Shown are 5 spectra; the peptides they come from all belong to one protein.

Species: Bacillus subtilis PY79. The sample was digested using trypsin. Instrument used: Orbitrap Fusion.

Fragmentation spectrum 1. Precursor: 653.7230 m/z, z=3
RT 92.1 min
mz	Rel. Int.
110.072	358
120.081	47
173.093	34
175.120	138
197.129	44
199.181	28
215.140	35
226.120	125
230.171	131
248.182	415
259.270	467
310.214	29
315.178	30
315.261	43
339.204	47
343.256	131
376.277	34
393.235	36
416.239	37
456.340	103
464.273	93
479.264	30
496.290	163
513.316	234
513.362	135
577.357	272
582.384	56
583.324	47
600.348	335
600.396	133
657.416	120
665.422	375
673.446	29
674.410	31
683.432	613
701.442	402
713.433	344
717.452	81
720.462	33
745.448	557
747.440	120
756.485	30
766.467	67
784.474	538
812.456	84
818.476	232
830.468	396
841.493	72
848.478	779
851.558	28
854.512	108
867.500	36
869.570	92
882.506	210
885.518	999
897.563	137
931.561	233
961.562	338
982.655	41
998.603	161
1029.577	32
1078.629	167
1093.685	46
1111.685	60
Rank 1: [+229.1629]-IIGSTM[+15.9949]LITALSPQIR
ID confidence: 99%
Annotation: int. TA at 173.093 | y1 at 175.120 | int. IT-H2O at 197.129 | int. IT at 215.140 | int. PQ at 226.120 | whole tag at 230.171 | a1 at 315.261 | int. PQI at 339.204 | b1 at 343.256 | b2 at 456.340 | y4-NH3 at 496.290 | y4 at 513.316 | b3 at 513.362 | b4-H2O at 582.384 | y5-NH3 at 583.324 | y5 at 600.348 | b4 at 600.396 | a5 at 673.446 | b5-H2O at 683.432 | b5 at 701.442 | y6 at 713.433 | y7-H2O at 766.467 | y7 at 784.474 | b6-H2O at 830.468 | b6 at 848.478 | y8-H2O at 867.500 | y8 at 885.518 | b7-CH4SO at 897.563 | b7 at 961.562 | y9 at 998.603 | y10-H2O at 1093.685 | y10 at 1111.685

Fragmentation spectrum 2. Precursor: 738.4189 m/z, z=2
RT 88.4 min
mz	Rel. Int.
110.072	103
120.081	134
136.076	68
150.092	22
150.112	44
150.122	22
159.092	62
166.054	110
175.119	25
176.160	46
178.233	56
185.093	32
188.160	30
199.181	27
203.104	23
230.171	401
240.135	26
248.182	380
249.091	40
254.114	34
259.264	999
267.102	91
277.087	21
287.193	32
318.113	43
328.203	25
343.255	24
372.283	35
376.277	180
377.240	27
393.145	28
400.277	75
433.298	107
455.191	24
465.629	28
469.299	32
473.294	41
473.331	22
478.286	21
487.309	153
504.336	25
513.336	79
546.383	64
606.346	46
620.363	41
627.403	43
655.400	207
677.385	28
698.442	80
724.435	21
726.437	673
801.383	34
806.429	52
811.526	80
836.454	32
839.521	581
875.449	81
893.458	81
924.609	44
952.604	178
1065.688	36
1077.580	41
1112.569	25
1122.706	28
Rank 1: [+229.1629]-GISPAALIIGSTM[+15.9949]
ID confidence: 99%
Annotation: y1 at 166.054 | y2-CH4SO at 203.104 | whole tag at 230.171 | int. PAA at 240.135 | y2-H2O at 249.091 | y2 at 267.102 | b1 at 287.193 | a2 at 372.283 | y4-H2O at 393.145 | b2 at 400.277 | b3-H2O at 469.299 | b3 at 487.309 | a5 at 627.403 | b5 at 655.400 | a6 at 698.442 | b6 at 726.437 | a7 at 811.526 | b7 at 839.521 | a8 at 924.609 | b8 at 952.604 | b9 at 1065.688 | b10 at 1122.706

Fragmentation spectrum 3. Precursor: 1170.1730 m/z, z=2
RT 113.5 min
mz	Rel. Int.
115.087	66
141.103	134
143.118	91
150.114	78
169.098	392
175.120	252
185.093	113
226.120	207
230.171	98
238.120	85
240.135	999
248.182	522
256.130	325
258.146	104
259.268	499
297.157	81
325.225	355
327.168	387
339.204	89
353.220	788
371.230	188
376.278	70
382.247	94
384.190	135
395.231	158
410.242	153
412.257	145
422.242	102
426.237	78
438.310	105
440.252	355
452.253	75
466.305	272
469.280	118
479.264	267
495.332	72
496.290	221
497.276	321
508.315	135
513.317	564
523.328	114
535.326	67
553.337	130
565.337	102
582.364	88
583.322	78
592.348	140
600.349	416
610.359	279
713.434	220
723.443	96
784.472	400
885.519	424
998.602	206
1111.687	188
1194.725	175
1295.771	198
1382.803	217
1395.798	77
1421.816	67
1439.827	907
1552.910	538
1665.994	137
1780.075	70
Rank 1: GISPAALIIGSTM[+15.9949]LITALSPQIR
ID confidence: 99%
Annotation: a2 at 143.118 | y1 at 175.120 | int. SPA-H2O at 238.120 | b3-H2O at 240.135 | int. SPA at 256.130 | b3 at 258.146 | int. SPAA at 327.168 | int. PQI at 339.204 | int. PAAL at 353.220 | int. IIGS at 371.230 | b5 at 426.237 | int. PAALI at 466.305 | a6 at 469.280 | b6-H2O at 479.264 | y4-NH3 at 496.290 | b6 at 497.276 | y4 at 513.317 | a7 at 582.364 | y5-NH3 at 583.322 | b7-H2O at 592.348 | y5 at 600.349 | b7 at 610.359 | y6 at 713.434 | b8 at 723.443 | y7 at 784.472 | y8 at 885.519 | y9 at 998.602 | y10 at 1111.687 | y11-CH4SO at 1194.725 | y12-CH4SO at 1295.771 | y13-CH4SO at 1382.803 | y14-CH4SO at 1439.827 | y15-CH4SO at 1552.910 | y16-CH4SO at 1665.994

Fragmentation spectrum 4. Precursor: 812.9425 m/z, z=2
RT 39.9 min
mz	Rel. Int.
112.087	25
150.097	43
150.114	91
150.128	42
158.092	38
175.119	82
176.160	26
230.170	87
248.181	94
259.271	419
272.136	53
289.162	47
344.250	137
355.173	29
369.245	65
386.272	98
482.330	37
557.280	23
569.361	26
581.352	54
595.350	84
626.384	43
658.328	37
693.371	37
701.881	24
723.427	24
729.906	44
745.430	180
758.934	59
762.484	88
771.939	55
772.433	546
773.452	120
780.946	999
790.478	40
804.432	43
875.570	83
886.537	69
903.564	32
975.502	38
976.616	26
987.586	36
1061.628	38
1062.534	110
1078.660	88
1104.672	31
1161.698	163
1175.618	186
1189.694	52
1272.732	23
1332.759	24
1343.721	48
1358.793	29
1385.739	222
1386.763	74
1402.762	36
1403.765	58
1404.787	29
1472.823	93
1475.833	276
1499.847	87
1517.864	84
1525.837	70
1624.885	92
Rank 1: [+229.1629]-RISGFITGQM[+15.9949]NR
ID confidence: 99%
Annotation: imm(R-NH3) at 112.087 | y1-NH3 at 158.092 | y1 at 175.119 | whole tag at 230.170 | y2-NH3 at 272.136 | y2 at 289.162 | b1 at 386.272 | b2-NH3 at 482.330 | y5-CH4SO at 557.280 | b3-NH3 at 569.361 | b9²⁺ at 595.350 | b4-NH3 at 626.384 | y6-CH4SO at 658.328 | a5 at 762.484 | b5-NH3 at 773.452 | p-CH4SO²⁺ at 780.946 | b5 at 790.478 | p-NH3²⁺ at 804.432 | a6 at 875.570 | b6-NH3 at 886.537 | b6 at 903.564 | y9-CH4SO at 975.502 | b7-NH3 at 987.586 | b8 at 1061.628 | y10-CH4SO at 1062.534 | a9 at 1161.698 | y11-CH4SO at 1175.618 | b9 at 1189.694 | b10-CH4SO at 1272.732 | b11-CH4SO at 1386.763 | p at 1624.885

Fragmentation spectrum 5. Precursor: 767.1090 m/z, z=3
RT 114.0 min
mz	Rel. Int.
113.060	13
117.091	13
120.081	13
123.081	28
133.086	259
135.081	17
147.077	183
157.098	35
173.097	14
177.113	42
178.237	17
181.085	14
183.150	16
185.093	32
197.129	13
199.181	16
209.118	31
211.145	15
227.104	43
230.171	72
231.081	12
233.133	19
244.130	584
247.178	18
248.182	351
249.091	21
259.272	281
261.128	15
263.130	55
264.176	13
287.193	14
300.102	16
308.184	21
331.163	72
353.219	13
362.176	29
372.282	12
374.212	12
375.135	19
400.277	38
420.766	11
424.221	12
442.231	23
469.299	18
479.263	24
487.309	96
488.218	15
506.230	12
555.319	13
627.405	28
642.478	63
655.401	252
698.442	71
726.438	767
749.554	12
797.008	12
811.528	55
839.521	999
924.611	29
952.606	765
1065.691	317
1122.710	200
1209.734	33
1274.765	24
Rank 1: [+229.1629]-GISPAALIIGSTM[+15.9949]LITALSPQ
ID confidence: 99%
Annotation: y1 at 147.077 | int. SP-CO at 157.098 | int. SP at 185.093 | y2-NH3 at 227.104 | whole tag at 230.171 | int. TM[+15.9949]-H2O at 231.081 | int. M[+15.9949]L-CO at 233.133 | y2 at 244.130 | int. TM[+15.9949] at 249.091 | int. M[+15.9949]L at 261.128 | b1 at 287.193 | y3 at 331.163 | int. PAAL at 353.219 | int. TM[+15.9949]L at 362.176 | a2 at 372.282 | int. M[+15.9949]LI at 374.212 | b2 at 400.277 | b3-H2O at 469.299 | b3 at 487.309 | a5 at 627.405 | b5 at 655.401 | a6 at 698.442 | b6 at 726.438 | a7 at 811.528 | b7 at 839.521 | a8 at 924.611 | b8 at 952.606 | b9 at 1065.691 | b10 at 1122.710 | b11 at 1209.734

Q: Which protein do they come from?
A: Uncharacterized protein YhcM (yhcM, P54597).

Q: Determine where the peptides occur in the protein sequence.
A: GISPAALIIGSTM (8-20), GISPAALIIGSTMLITALSPQ (8-28), GISPAALIIGSTMLITALSPQIR (8-30), IIGSTMLITALSPQIR (15-30), RISGFITGQMNR (32-43).

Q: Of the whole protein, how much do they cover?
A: 35/151 residues (23%).